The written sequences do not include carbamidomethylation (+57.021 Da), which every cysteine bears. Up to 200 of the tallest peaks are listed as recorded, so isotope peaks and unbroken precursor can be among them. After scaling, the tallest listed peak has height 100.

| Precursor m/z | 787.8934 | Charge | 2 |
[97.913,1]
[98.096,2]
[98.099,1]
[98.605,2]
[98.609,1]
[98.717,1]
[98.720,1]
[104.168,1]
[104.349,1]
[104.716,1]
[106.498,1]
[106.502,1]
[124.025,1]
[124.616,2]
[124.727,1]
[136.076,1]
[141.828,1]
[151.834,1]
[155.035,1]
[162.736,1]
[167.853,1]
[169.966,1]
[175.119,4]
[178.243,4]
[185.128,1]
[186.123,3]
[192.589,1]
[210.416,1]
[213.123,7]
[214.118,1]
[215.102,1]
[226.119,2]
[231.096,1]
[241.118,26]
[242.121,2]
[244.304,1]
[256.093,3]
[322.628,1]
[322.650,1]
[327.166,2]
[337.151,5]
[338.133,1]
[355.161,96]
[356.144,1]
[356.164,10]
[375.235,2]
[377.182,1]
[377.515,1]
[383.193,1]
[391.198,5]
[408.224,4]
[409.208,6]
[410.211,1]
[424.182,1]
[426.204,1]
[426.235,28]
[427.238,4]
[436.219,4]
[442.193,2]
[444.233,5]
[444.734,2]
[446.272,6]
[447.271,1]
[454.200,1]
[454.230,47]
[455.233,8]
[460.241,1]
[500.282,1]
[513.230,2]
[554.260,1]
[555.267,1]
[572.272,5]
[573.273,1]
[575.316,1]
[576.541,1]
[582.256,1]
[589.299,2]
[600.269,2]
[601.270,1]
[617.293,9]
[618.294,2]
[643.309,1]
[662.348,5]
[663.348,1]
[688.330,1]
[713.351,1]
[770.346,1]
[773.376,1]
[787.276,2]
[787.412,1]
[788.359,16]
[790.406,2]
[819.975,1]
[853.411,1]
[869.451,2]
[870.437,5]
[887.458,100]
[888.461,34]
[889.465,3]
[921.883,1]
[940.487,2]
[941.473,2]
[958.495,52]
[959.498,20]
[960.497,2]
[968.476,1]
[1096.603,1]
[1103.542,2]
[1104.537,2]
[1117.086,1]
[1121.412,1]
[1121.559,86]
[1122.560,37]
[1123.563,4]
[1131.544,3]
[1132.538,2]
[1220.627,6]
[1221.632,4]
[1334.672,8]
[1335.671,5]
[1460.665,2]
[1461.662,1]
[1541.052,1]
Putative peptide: [+26.0157]-VDNVYAPQSEASLR
Confidence in the match: 85%
Modified residues: an acetaldehyde adduct on the N-terminus
Precursor mass error: -0.9 ppm
Bonds covered: 11 of 13
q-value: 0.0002
Measured neutral mass: 1573.772 Da
Stretches of unproven order: V1-D2, S12-L13
Explained peaks: 98.096 a(1) | 136.076 imm. Y | 175.119 y(1) | 186.123 int(NV-28) | 213.123 a(2) | 214.118 int(NV) | 226.119 int(PQ) | 241.118 b(2) | 242.121 b(2) iso1 | 327.166 a(3) | 337.151 b(3)-18 | 338.133 b(3)-17 | 355.161 b(3) | 356.164 b(3) iso1 | 375.235 y(3) | 377.182 int(NVY) | 426.235 a(4) | 427.238 a(4) iso1 | 436.219 b(4)-18 | 442.193 int(PQSE) | 444.233 y(8)(2+) | 444.734 y(8)(2+) iso1 | 446.272 y(4) | 447.271 y(4) iso1 | 454.230 b(4) | 455.233 b(4) iso1 | 513.230 int(PQSEA) | 575.316 y(5) | 589.299 a(5) | 600.269 b(5)-17 | 601.270 b(5)-17 iso1 | 617.293 b(5) | 618.294 b(5) iso1 | 662.348 y(6) | 663.348 y(6) iso1 | 688.330 b(6) | 773.376 y(7)-17 | 790.406 y(7) | 869.451 y(8)-18 | 870.437 y(8)-17 | 887.458 y(8) | 888.461 y(8) iso1 | 889.465 y(8) iso2 | 940.487 y(9)-18 | 941.473 y(9)-17 | 958.495 y(9) | 959.498 y(9) iso1 | 960.497 y(9) iso2 | 1103.542 y(10)-18 | 1104.537 y(10)-17 | 1121.559 y(10) | 1122.560 y(10) iso1 | 1123.563 y(10) iso2 | 1220.627 y(11) | 1221.632 y(11) iso1 | 1334.672 y(12) | 1335.671 y(12) iso1

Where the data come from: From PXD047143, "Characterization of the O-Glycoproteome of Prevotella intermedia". The sample was prepared from Prevotella intermedia ATCC 25611 = DSM 20706. The sample: strain: ATCC 25611. Protein digestion was performed with trypsin. MS instrument: Orbitrap Fusion Lumos | fragmentation: HCD.